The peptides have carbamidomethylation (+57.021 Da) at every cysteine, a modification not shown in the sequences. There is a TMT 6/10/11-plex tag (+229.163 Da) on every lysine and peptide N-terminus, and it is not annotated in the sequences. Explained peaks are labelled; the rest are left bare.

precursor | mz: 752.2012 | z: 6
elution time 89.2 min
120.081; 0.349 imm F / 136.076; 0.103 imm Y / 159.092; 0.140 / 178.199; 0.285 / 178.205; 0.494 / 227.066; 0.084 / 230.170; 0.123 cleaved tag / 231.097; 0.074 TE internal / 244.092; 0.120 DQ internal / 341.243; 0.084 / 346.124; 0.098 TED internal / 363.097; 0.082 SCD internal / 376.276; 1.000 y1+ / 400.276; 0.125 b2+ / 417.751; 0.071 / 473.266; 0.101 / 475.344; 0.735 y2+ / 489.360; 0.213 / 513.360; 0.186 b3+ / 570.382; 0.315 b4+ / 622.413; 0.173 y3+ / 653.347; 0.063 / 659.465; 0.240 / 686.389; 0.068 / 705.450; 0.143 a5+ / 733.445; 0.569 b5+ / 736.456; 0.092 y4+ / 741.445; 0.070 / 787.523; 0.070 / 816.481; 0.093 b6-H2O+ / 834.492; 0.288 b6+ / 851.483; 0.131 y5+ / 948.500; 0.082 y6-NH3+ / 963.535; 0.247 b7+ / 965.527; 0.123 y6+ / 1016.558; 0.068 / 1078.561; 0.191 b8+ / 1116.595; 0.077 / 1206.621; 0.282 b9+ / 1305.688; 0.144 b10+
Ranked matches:
- GILGYTEDQVVSCDFNSNSHSSTFDAGAGIALNDNFVK, 90%
Modifications: only the fixed ones; Formula: C190[13C]8H301N49[15N]2O67S; Theoretical neutral mass: 4507.1644 Da; Error: -0.2 ppm; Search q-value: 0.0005; Measured neutral mass: 4507.164 Da

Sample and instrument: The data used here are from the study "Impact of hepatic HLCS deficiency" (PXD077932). Taxonomy: Mus musculus. Conditions of this sample: run type: fraction series; material: liver; genotype: Hlcs floxed; time: 24 h fasted; tmt mix: eGFP-injected control and iCre-injected Hlcs liver knockout; fraction: 4. Protease for the digest: trypsin. MS instrument: Orbitrap Fusion Lumos | fragmentation: HCD.